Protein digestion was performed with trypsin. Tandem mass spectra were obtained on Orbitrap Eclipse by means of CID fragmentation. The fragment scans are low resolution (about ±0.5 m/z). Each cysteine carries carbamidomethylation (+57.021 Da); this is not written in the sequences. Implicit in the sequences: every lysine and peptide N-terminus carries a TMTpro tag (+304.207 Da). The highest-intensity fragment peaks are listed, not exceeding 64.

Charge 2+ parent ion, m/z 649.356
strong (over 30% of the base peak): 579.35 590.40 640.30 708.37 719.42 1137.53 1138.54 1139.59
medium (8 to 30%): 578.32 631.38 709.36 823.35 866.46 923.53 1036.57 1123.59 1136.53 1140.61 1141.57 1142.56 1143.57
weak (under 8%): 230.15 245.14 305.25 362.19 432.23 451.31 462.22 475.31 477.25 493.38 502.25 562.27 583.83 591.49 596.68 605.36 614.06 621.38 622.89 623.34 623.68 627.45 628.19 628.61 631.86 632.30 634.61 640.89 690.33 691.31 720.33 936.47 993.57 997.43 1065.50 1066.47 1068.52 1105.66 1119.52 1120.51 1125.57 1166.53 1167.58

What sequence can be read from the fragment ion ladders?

The precursor sits at m/z 649.356 with charge 2+, so the neutral mass is 1296.697 Da.

The y ladder begins at 19.018 (water plus a proton) and is read from the C-terminus:
y ion 432.23: +413.21 = a gap (residues unknown)
y ion 579.35: +147.12 = F
y ion 708.37: +129.02 = E
y ion 823.35: +114.98 = D
y ion 936.47: +113.12 = L/I
Remaining mass between the last y ion and MH+: 361.23 = G with the terminal +304.21

Series: b; read from: N-terminus; start: a proton (1.007):
b1 362.19: +361.18 = G with the terminal +304.21
b2 475.31: +113.12 = L/I
b3 590.40: +115.09 = D
b4 719.42: +129.02 = E
b5 866.46: +147.04 = F
b6 923.53: +57.07 = G
b7 1036.57: +113.04 = L/I
b8 1123.59: +87.02 = S
Taking water and the last b ion from MH+ leaves 156.10 = R

Calculated mass 1296.700 Da; matched peptide GIDEFGISR. Telling L from I takes more than these masses.

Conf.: secure, 99%
Identified fragments: 590.40: b3, 708.37: y6, 579.35: y5, 719.42: b4, 640.30: parent-H2O 2+, 1036.57: b7, 923.53: b6, 1123.59: b8, 823.35: y7, 709.36: y6 M+1, 866.46: b5, 475.31: b2, 690.33: y6-H2O, 362.19: b1, 936.47: y8, 245.14: y2-NH3, 432.23: y4, 1105.66: b8-H2O, 591.49: b3 M+1, 720.33: b4 M+1